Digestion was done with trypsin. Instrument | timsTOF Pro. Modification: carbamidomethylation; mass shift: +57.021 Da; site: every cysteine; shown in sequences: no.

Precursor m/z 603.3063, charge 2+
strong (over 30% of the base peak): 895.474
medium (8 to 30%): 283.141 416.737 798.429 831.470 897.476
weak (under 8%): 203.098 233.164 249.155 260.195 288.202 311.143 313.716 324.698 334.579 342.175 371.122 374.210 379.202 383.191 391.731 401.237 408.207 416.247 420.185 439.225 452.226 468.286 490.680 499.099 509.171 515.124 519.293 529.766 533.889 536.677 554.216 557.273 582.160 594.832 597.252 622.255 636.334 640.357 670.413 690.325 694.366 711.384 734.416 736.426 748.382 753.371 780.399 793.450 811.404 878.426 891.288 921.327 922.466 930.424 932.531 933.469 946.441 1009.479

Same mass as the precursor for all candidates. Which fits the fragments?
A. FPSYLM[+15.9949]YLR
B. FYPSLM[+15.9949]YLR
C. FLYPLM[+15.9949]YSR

B

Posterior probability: 0.99
Peaks accounted for: 283.141 is a2, 288.202 is y2, 311.143 is b2, 439.225 is y7-H2O(2+), 529.766 is y8(2+), 694.366 is y5-NH3, 711.384 is y5, 734.416 is y6-CH4SO, 780.399 is y6-H2O, 798.429 is y6, 831.470 is y7-CH4SO, 895.474 is y7